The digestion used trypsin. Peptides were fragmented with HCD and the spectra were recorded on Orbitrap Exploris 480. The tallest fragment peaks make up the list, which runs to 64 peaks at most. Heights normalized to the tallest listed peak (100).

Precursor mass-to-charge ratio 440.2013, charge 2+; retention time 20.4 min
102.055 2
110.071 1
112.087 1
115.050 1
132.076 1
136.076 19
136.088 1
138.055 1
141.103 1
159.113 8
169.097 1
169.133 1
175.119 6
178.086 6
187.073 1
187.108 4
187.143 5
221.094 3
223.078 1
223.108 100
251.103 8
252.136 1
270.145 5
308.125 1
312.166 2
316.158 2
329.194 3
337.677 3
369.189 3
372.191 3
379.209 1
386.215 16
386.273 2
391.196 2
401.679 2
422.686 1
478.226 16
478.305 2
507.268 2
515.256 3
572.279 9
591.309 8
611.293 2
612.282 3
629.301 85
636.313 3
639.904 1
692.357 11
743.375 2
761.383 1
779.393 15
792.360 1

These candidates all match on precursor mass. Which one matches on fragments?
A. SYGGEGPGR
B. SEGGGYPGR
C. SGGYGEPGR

Option: A; peptide: SYGGEGPGR. b and y ions with a match: 9 for A, 3 for B and 4 for C.

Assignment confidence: almost certain, 99%
Matched peaks:
175.119: y1
329.194: y3
386.215: y4
515.256: y5
572.279: y6
629.301: y7
792.360: y8
251.103: b2
308.125: b3
312.166: y3-NH3
369.189: y4-NH3
611.293: y7-H2O
223.108: a2
115.050: int(GG)
187.073: int(GE)
221.094: int(YG)
102.055: Imm-E
112.087: Imm-R-NH3
136.076: Imm-Y